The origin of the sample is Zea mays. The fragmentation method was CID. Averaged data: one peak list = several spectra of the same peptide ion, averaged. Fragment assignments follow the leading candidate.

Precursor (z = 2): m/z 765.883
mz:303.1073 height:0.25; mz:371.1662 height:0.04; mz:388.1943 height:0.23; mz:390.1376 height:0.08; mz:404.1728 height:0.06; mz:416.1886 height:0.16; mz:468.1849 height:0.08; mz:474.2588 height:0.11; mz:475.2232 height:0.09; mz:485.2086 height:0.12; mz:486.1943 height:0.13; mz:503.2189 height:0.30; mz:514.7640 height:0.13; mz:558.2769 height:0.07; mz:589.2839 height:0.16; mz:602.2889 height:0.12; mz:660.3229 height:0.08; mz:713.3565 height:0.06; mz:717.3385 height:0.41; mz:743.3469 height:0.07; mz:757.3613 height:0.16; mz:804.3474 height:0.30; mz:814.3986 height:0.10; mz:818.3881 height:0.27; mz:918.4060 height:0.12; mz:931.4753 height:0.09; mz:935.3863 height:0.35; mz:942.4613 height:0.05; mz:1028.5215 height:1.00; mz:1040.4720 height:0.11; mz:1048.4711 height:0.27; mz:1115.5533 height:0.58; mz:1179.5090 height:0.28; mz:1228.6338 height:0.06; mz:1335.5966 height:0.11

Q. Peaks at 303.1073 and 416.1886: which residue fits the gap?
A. The gap amounts to 113.0813; the matching residue is leucine or isoleucine (L/I) at residue mass 113.0841.

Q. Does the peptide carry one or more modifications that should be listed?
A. Yes. Mods: deamidation on N11.

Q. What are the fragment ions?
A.
* 474.26 = y4
* 589.28 = y5 +N(+0.98)
* 660.32 = y6 +A
* 717.34 = y7 +G
* 818.39 = y8 +T
* 931.48 = y9 +L
* 1028.52 = y10 +P
* 514.76 = y10^2
* 1115.55 = y11 +S
* 558.28 = y11^2
* 1228.63 = y12 +I
* 303.11 = b3 +MGN
* 416.19 = b4 +I
* 503.22 = b5 +S
* 713.36 = b7 +PL
* 814.40 = b8 +T
* 942.46 = b10 +GA
* 485.21 = b5-H2O
* 486.19 = b5-NH3
* 388.19 = a4
* 475.22 = a5
* 757.36 = p-NH3^2

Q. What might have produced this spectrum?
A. MGNISPLTGAN(+0.98)GEIR - very strong

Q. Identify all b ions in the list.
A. b3, b4, b5, b7, b8 and b10.